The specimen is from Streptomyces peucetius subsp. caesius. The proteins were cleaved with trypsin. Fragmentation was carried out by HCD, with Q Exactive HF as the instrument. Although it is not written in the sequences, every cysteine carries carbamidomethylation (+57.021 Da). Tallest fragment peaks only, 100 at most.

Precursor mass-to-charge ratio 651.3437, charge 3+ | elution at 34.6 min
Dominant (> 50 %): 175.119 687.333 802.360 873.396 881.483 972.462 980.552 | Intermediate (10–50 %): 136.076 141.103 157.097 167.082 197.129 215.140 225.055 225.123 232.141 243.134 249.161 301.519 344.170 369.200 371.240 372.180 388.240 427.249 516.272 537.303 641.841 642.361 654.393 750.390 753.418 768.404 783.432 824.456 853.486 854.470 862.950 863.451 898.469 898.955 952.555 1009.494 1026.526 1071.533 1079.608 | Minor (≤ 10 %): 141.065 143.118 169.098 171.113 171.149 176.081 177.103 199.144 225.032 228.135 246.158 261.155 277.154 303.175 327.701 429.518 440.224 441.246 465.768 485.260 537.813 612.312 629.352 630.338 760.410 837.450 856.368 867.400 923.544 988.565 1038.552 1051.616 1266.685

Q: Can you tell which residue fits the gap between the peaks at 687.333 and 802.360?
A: Taking the difference yields 115.027, in agreement with aspartate (D), residue mass 115.027.

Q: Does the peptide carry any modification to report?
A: No modification to report.

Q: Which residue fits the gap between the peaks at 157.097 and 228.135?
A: The residue mass of alanine (A) is 71.037, which matches the gap of 71.038.

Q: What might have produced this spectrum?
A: GVAPDRATIVVADGNFHGR
Confidence: 99%

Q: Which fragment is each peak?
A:
873.396 → y8
687.333 → y6
881.483 → b9
980.552 → b10
802.360 → y7
175.119 → y1
972.462 → y9
898.469 → y17++
768.404 → b8
157.097 → b2
232.141 → y2
952.555 → a10
863.451 → y16++ iso1
369.200 → y3
853.486 → a9
141.103 → AP-CO internal
516.272 → y4
1071.533 → y10
215.140 → TI internal
344.170 → y6++
750.390 → b8-H2O
197.129 → TI-H2O internal
862.950 → y16++
441.246 → b9++
143.118 → VA-CO internal
171.149 → VV-CO internal
199.144 → VV internal
171.113 → VA internal
440.224 → APDR internal
228.135 → b3
856.368 → y8-NH3
169.098 → AP internal

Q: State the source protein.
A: ornithine aminotransferase (rocD, A0ABY6IER2), residues 134 to 152.

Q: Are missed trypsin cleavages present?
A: 1 missed, following R6.

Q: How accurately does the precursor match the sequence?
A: Calculation gives m/z 651.3414, hence an error of +3.5 ppm.

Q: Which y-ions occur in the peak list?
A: y1, y2, y3, y4, y6, y7, y8, y9, y10, y16 and y17.